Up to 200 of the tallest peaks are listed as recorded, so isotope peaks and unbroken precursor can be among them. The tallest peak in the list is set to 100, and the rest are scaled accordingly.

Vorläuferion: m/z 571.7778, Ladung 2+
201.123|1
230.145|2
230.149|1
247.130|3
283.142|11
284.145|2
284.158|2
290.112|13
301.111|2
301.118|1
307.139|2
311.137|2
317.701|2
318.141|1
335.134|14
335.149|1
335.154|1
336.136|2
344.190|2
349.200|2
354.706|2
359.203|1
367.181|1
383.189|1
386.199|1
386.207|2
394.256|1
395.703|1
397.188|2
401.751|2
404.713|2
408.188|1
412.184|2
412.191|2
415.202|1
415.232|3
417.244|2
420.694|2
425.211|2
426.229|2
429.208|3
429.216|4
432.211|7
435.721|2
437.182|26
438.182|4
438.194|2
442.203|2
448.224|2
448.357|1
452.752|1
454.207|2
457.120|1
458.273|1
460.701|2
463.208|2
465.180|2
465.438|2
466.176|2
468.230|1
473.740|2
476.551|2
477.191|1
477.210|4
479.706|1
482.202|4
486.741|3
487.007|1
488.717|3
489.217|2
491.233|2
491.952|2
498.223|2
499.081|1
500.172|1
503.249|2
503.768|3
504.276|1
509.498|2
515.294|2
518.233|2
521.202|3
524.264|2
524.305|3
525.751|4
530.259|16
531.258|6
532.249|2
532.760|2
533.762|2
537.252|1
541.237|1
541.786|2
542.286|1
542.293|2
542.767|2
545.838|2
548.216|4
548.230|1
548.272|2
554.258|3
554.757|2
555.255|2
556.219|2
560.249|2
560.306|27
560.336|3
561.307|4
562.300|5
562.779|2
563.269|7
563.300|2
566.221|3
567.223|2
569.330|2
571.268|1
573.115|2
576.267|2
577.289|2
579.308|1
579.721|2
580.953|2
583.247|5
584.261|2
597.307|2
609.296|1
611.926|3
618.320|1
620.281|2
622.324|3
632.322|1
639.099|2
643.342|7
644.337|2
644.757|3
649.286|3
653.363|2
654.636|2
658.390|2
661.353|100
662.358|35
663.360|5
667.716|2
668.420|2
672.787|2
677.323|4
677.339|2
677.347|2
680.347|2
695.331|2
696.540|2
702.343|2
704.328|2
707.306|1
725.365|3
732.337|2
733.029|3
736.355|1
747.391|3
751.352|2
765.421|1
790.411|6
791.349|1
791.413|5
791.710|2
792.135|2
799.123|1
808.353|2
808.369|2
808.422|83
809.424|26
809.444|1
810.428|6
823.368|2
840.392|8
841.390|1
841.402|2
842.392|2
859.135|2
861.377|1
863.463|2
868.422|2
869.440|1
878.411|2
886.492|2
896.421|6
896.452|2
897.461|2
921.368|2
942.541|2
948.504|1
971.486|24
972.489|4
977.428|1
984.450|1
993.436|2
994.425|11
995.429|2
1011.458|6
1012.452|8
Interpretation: GNYFTKGGADL
Match probability: 99%
Mods: none; Molecular formula: C51H75N13O17; Monoisotopic mass: 1141.5404 Da; Precursor mass error: +0.6 ppm; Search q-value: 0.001; Protein's organism: Mus musculus; Order not shown by the fragments: G1-N2, G7-A9
Peak identities: 230.149 int(TK), 247.130 y2, 283.142 int(YF-CO), 284.145 int(YF-CO)+i, 307.139 a3, 311.137 int(YF), 335.134 b3, 336.136 b3+i, 395.703 y8-H2O^2, 404.713 y8^2, 412.191 int(YFT), 432.211 y5, 454.207 a4, 465.180 b4-NH3, 482.202 b4, 542.293 y6-H2O, 555.255 a5, 560.306 y6, 561.307 y6+i, 562.779 prec-H2O^2, 563.269 prec-NH3^2, 566.221 b5-NH3, 583.247 b5, 643.342 y7-H2O, 644.337 y7-NH3, 661.353 y7, 662.358 y7+i, 663.360 y7+2i, 751.352 b7-NH3, 790.411 y8-H2O, 791.413 y8-H2O+i, 808.369 b8-NH3, 808.422 y8, 809.424 y8+i, 810.428 y8+2i, 878.411 b9-H2O, 896.421 b9, 971.486 y9, 972.489 y9+i, 993.436 b10-H2O, 994.425 b10-NH3, 995.429 b10-NH3+i, 1011.458 b10

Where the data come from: The material is from Mus musculus. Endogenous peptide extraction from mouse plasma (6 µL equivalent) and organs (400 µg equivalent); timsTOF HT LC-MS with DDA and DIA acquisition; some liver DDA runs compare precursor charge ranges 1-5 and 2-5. Experimental condition: material: muscle; extract: endogenous peptide extract. No protease was used to prepare these peptides. The instrument was timsTOF HT.